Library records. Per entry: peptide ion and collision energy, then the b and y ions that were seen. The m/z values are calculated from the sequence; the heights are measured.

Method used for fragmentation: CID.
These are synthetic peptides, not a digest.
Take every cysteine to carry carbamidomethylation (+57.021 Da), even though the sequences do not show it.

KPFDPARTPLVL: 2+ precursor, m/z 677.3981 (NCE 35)
  226.155 58 <b2>
  231.170 14 <y2>
  344.254 3 <y3>
  373.223 33 <b3>
  385.250 7 <y7^2>
  433.777 6 <y8^2>
  441.307 32 <y4>
  457.248 6 <b8^2>
  488.250 500 <b4>
  491.290 1 <y9^2>
  505.775 11 <b9^2>
  542.355 19 <y5>
  562.317 193 <b10^2>
  585.303 3 <b5>
  611.851 851 <b11^2>
  613.351 177 <y11^2>
  656.340 9 <b6>
  698.456 14 <y6>
  769.493 8 <y7>
  812.441 22 <b7>
  866.546 999 <y8>
  913.489 45 <b8>
  981.573 173 <y9>
  1123.626 28 <b10>
  1128.641 130 <y10>
  1222.694 7 <b11>
  1225.694 113 <y11>

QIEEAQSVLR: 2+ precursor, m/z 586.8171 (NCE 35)
  175.119 79 <y1>
  242.150 101 <b2>
  288.203 360 <y2>
  337.203 12 <y6^2>
  371.193 44 <b3>
  387.271 169 <y3>
  401.725 15 <y7^2>
  466.246 76 <y8^2>
  474.303 999 <y4>
  500.235 66 <b4>
  522.788 29 <y9^2>
  571.272 56 <b5>
  602.362 569 <y5>
  673.399 579 <y6>
  699.331 76 <b6>
  786.363 21 <b7>
  802.442 339 <y7>
  885.431 30 <b8>
  931.484 500 <y8>
  998.515 52 <b9>
  1044.568 23 <y9>

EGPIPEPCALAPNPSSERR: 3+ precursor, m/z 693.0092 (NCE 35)
  187.071 1 <b2>
  284.124 26 <b3>
  331.220 17 <y2>
  366.193 17 <y6^2>
  397.208 185 <b4>
  423.215 5 <y7^2>
  460.263 19 <y3>
  471.741 114 <y8^2>
  494.261 12 <b5>
  507.260 140 <y9^2>
  547.295 15 <y4>
  563.802 67 <y10^2>
  599.320 53 <y11^2>
  623.304 71 <b6>
  634.327 37 <y5>
  679.336 122 <y12^2>
  720.356 34 <b7>
  727.862 999 <y13^2>
  792.383 159 <y14^2>
  845.422 12 <y7>
  897.452 75 <y16^2>
  945.978 54 <y17^2>
  951.424 28 <b9>
  974.489 30 <y18^2>
  1013.512 5 <y9>
  1064.508 5 <b10>
  1126.596 13 <y10>
  1443.694 1 <b14>
  1746.800 5 <b17>

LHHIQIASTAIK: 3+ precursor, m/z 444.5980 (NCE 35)
  147.113 44 <y1>
  166.121 3 <y3^2>
  216.644 8 <y4^2>
  251.150 136 <b2>
  260.160 64 <y5^2>
  260.197 64 <y2>
  295.679 29 <y6^2>
  315.180 913 <b5^2>
  331.234 50 <y3>
  352.221 85 <y7^2>
  371.722 722 <b6^2>
  388.209 269 <b3>
  407.240 823 <b7^2>
  416.250 91 <y8^2>
  432.282 109 <y4>
  450.756 8 <b8^2>
  472.792 53 <y9^2>
  501.280 213 <b9^2>
  501.293 213 <b4>
  519.314 746 <y5>
  536.799 109 <b10^2>
  541.322 206 <y10^2>
  590.351 999 <y6>
  593.341 47 <b11^2>
  609.851 555 <y11^2>
  629.352 411 <b5>
  703.435 685 <y7>
  742.436 50 <b6>
  813.473 12 <b7>
  831.493 30 <y8>
  900.505 3 <b8>
  944.578 21 <y9>
  1001.553 1 <b9>
  1072.590 22 <b10>